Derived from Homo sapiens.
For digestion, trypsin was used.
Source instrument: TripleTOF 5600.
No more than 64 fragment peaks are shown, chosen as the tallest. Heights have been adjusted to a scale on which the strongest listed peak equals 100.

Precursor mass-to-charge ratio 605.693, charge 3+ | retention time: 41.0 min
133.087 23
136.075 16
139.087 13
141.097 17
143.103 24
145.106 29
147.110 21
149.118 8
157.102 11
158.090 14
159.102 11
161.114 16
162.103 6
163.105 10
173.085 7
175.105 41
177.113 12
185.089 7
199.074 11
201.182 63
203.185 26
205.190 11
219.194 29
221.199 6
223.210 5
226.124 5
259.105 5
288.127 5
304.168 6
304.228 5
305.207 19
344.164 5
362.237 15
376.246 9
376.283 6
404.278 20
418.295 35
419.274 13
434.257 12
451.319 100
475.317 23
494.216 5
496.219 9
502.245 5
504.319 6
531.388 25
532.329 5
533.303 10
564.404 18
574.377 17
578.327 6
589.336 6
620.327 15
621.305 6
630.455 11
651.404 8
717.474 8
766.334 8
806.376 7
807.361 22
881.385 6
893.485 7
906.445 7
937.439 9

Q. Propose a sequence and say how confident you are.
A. (itraq8)-LLVSGSSDSTLK(itraq8) - very high

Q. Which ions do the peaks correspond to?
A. 418.295 [b1]; 434.257 [y5(2+)]; 451.319 [y1]; 531.388 [b2]; 564.404 [y2]; 630.455 [b3]; 717.474 [b4]

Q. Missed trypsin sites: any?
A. None were missed.

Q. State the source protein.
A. Notchless protein homolog 1 (NLE1, Q9NVX2), residues 428 to 439.

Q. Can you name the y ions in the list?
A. y1, y2 and y5.